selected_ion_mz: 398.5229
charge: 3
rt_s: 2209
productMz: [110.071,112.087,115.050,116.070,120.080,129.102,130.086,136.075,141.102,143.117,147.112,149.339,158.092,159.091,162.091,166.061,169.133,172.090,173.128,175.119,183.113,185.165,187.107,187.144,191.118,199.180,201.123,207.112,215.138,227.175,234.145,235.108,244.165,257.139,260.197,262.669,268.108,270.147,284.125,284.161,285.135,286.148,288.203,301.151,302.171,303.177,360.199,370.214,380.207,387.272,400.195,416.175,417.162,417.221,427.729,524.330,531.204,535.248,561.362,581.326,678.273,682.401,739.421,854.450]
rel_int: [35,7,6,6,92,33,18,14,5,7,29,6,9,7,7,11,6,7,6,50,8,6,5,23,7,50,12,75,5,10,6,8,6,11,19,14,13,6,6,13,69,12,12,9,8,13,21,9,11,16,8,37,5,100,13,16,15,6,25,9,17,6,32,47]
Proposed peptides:
  FHMFDVGGQR, confident, 99%
Modifications: none | Formula: C53H76N16O14S | Monoisotopic mass: 1192.5448 Da | Intensity explained: 43% | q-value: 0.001 | Measured neutral mass: 1192.547 Da
Fragment annotation:
110.071  imm(H)
112.087  imm(R-NH3)
115.050  internal GG
120.080  imm(F)
158.092  y(1)-NH3
172.090  y(3)-NH3²⁺
175.119  y(1)
257.139  a(2)
285.135  b(2)
286.148  y(2)-NH3
303.177  y(2)
360.199  y(3)
400.195  y(4)-NH3
416.175  b(3)
417.221  y(4)
531.204  internal HMFD
678.273  b(5)

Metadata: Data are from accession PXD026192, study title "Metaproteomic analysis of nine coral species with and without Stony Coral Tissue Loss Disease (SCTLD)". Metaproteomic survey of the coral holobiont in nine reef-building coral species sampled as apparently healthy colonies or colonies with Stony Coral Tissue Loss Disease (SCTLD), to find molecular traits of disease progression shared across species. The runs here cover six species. Recorded for this sample: organism: Dichocoenia stokesii; material: coral nubbin (tissue with skeleton). Cleavage enzyme: trypsin. Analysis was carried out on Orbitrap Fusion Lumos.